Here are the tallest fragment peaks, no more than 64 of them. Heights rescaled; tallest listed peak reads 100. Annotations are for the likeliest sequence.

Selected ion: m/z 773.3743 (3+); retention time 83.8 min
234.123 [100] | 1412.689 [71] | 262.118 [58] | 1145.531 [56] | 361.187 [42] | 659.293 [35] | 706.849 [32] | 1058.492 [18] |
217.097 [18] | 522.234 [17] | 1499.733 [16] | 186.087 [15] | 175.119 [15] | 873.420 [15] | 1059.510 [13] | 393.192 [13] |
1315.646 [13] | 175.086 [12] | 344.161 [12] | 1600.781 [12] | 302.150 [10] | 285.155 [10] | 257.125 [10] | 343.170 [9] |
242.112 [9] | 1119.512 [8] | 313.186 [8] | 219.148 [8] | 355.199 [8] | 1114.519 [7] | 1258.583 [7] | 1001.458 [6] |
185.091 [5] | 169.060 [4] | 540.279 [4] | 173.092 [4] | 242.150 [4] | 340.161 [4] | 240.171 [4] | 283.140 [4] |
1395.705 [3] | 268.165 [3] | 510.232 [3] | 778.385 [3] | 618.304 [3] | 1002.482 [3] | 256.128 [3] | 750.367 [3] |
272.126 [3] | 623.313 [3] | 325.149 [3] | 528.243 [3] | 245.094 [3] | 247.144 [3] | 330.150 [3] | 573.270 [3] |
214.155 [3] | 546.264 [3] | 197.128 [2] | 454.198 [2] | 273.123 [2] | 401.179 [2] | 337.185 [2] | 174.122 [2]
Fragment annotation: 175.119 = y1 | 393.192 = y3 | 522.234 = y4 | 659.293 = y5 | 330.150 = y5++ | 873.420 = y7 | 1058.492 = y9 | 1145.531 = y10 | 573.270 = y10++ | 1315.646 = y12 | 1412.689 = y13 | 706.849 = y13++ | 1499.733 = y14 | 750.367 = y14++ | 1600.781 = y15 | 262.118 = b2 | 361.187 = b3 | 546.264 = b5 | 245.094 = b2-NH3 | 344.161 = b3-NH3 | 401.179 = b4-NH3 | 234.123 = a2 | 173.092 = internal AT | 185.091 = internal SP | 186.087 = internal GQ | 219.148 = internal FV-CO | 242.112 = internal SPG | 247.144 = internal FV | 257.125 = internal GQA | 268.165 = internal PGI | 285.155 = internal VGQ | 355.199 = internal SPGI | 540.279 = internal PGISGQ
Suggested sequence: NFVGQATTSPGISGQTIHESMR
Estimated confidence: 0.99
Calculated mass: 2317.1121 Da; Error: -4.8 ppm; Explained intensity: 79%; Backbone bonds with an ion: 14 of 21; From protein: 2-oxoglutarate dehydrogenase, mitochondrial (LOC100781680, K7MVB9); Protein's organism: Glycine max; Measured neutral mass: 2317.101 Da; Order not shown by the fragments: N1-F2, G4-Q5, A6-T7, G11-I12, G14-Q15, T16-I17, S20-M21

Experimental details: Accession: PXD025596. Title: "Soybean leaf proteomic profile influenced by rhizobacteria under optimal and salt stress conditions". Sample: Glycine max. Digestion enzyme: trypsin. Acquired on Q Exactive HF.